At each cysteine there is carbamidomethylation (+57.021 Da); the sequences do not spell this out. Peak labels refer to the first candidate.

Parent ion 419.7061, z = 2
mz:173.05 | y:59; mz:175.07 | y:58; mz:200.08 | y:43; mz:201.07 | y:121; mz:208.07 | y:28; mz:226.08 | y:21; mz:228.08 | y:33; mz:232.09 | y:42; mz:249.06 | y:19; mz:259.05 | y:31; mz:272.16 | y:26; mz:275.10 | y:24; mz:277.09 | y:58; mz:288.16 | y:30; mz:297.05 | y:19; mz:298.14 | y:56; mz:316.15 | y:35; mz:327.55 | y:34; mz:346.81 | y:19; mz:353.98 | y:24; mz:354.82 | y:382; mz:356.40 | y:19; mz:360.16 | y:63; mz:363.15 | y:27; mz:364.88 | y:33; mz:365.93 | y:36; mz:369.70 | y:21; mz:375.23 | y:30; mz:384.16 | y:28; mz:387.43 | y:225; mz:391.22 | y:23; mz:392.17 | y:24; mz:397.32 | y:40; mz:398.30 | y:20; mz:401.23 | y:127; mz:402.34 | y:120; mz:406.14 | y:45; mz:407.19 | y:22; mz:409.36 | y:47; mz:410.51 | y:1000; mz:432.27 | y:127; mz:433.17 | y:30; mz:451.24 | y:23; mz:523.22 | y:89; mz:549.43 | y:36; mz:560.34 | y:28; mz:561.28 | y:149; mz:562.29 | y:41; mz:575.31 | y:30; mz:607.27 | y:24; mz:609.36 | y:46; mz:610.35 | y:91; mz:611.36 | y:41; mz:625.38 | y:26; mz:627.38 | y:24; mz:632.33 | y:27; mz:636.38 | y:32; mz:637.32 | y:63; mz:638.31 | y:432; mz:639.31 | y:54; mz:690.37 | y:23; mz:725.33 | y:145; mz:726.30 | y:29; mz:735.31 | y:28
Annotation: 410.51 -> parent-H2O²⁺ | 638.31 -> y5 | 725.33 -> y6 | 201.07 -> b2 | 523.22 -> y4 | 360.16 -> y3 | 173.05 -> a2 | 175.07 -> y1 | 298.14 -> b3-H2O | 639.31 -> y5 iso1 | 232.09 -> y2 | 316.15 -> b3 | 288.16 -> a3 | 726.30 -> y6 iso1 | 607.27 -> b5
Possible peptides:
- LSDYQGR (99%)
Mods: none; Monoisotopic mass: 837.3981 Da; Error: -0.5 ppm; Share of listed intensity explained: 47%; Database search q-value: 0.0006; Organism: Thermaerobacillus caldiproteolyticus; Order not fixed by the main ion series: none

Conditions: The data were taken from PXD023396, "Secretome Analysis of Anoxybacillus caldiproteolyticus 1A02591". Derived from Thermaerobacillus caldiproteolyticus. Sample conditions: strain: 1A02591; material: culture supernatant (secretome); medium: casein medium (0.3% casein, 0.2% yeast extract, artificial seawater, pH 7.5); time: 12 h growth at 55°C; extract: TCA/acetone precipitated proteins, trypsin digest; genome: JAEILW000000000. The protease used was trypsin. Note that the data were acquired on LTQ Orbitrap Elite with CID fragmentation. Low-resolution MS/MS; allow 0.5 m/z on fragment masses.